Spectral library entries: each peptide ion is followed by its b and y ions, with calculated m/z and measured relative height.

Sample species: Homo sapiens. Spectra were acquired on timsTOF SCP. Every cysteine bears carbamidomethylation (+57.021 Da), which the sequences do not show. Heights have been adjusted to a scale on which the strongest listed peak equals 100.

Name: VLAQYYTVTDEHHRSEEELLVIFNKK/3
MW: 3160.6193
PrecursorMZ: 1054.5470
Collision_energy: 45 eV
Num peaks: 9
213.160 70 b2
275.208 12 y2
412.255 74 b4
738.382 62 b6
861.556 100 y7
1094.501 74 b18++
1112.572 58 y18++
1162.106 66 y19++
1212.630 44 y20++

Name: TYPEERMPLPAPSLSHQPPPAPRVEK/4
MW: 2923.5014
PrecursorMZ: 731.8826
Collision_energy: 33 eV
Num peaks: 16
265.118 100 b2
447.264 89 y8++
495.790 87 y9++
559.271 98 b9++
628.349 7 y11++
628.378 61 y5
771.923 67 y14++
796.468 72 y7
820.449 65 y15++
893.520 37 y8
903.946 69 b16++
904.494 83 y17++
907.398 51 b7
967.975 30 b17++
990.573 34 y9
1117.535 47 b9

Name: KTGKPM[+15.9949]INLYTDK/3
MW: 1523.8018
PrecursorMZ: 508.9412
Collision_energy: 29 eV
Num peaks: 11
262.140 92 y2
363.187 76 y3
415.266 79 b4
526.251 63 y4
555.779 60 y9++
639.335 20 y5
689.855 90 b12++
698.861 100 y12++
753.378 76 y6
866.462 87 y7
1110.550 13 y9

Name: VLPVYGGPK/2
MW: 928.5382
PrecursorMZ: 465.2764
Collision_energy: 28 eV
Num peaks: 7
301.187 22 y3
358.208 66 y4
521.272 100 y5
572.344 54 b5
620.340 91 y6
686.387 73 b7
717.393 55 y7

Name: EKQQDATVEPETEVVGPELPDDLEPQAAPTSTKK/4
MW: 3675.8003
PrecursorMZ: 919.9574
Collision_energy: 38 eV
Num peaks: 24
401.190 37 b7++
450.725 70 b8++
514.262 40 b4
514.790 37 y10++
579.312 70 y11++
629.289 70 b5
661.388 39 y6
678.818 43 b12++
700.326 41 b6
732.425 62 y7
743.339 78 b13++
792.873 49 b14++
799.407 37 y15++
801.374 25 b7
842.407 48 b15++
870.918 60 b16++
900.442 100 b8
968.997 93 y18++
997.508 36 y19++
1029.485 25 b9
1047.042 78 y20++
1096.576 38 y21++
1255.580 35 b11
1270.700 49 y12